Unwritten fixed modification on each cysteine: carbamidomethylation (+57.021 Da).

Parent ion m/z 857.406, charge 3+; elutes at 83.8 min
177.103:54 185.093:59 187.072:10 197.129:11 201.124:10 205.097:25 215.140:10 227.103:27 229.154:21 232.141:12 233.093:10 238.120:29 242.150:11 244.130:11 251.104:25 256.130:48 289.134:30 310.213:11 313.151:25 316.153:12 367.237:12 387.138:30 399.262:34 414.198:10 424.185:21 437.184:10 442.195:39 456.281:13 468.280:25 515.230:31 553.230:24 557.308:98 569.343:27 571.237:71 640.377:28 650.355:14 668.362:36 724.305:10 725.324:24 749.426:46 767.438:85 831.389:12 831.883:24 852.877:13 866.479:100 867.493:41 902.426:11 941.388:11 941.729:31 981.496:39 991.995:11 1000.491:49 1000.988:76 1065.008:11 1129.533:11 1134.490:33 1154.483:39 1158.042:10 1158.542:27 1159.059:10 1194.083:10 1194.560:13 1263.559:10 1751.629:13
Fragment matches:
* 185.093 = b2
* 238.120 = b3-H2O
* 256.130 = b3
* 313.151 = b4
* 414.198 = a5
* 424.185 = b5-H2O
* 442.195 = b5
* 553.230 = b6-H2O
* 569.343 = y5
* 571.237 = b6
* 640.377 = y6
* 852.877 = b17 2+
* 866.479 = y8
* 902.426 = y17 2+
* 981.496 = y9
* 991.995 = y19-NH3 2+
* 1000.491 = y19 2+
* 1000.988 = y19 2+ iso1
* 1065.008 = y20 2+
* 1129.533 = y21 2+
* 1158.042 = y22 2+
Possible peptides:
#1 SPAGEEPVVN(deam)GDGEHLDPEAPISPR, probability 0.75

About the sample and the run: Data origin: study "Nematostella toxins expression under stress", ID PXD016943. Sample origin: Nematostella vectensis. Sample conditions: material: whole polyps (3 females pooled); strain: North Carolina population; treatment: control (20 °C, normal conditions). Protease for the digest: trypsin. Instrument: Q Exactive, HCD.